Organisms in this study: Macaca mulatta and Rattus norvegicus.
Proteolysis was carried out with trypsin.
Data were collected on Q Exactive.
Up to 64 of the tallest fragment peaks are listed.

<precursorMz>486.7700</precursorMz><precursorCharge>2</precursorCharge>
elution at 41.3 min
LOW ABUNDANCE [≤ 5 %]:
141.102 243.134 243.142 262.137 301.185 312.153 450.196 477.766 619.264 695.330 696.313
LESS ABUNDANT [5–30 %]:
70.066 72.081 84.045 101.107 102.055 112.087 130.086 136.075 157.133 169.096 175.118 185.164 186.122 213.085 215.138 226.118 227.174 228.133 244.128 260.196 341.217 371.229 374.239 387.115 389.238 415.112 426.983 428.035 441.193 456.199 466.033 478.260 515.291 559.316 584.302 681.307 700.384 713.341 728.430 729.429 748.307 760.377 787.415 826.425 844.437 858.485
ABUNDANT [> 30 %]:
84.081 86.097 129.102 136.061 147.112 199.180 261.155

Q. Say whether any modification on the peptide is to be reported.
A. No, none to report.

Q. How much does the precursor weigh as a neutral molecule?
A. Result 971.525 Da; calc: (m/z − 1.00728) × 2.

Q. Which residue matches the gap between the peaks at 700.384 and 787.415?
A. Delta = 87.031; match: serine (S) (residue mass 87.032).

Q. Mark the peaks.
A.
* 147.112 = y_1+ +K
* 260.196 = y_2+ +L
* 389.238 = y_3+ +E
* 700.384 = y_6+ +PDV
* 787.415 = y_7+ +S
* 844.437 = y_8+ +G
* 186.122 = b_2+ +KG
* 584.302 = b_6+
* 713.341 = b_7+ +E
* 826.425 = b_8+ +L
* 129.102 = y_1-H2O+
* 130.086 = y_1-NH3+
* 371.229 = y_3-H2O+
* 169.096 = b_2-NH3+
* 695.330 = b_7-H2O+
* 696.313 = b_7-NH3+
* 101.107 = a_1+
* 477.766 = precursor-H2O++
* 478.260 = precursor-NH3++
* 312.153 = int. PDV
* 441.193 = int. PDVE
* 70.066 = immonium P
* 72.081 = immonium V
* 84.045 = immonium E-H2O
* 84.081 = immonium K-NH3
* 86.097 = immonium L/I
* 102.055 = immonium E

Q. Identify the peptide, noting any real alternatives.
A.
1. KGSPDVELK	99%

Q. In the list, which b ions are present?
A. b2, b6, b7 and b8.

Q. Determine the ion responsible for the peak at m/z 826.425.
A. It is b_8+ at m/z 826.425: the first 8 residues (KGSPDVEL), charge 1+.

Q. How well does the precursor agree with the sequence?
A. We calculate m/z 486.7717, so the error is -3.4 ppm.

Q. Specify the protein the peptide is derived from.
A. Ig-like domain-containing protein (EGK_02589, G7N2S2, Macaca mulatta), residues 122 to 130; it is shared, with other genes numbering 2.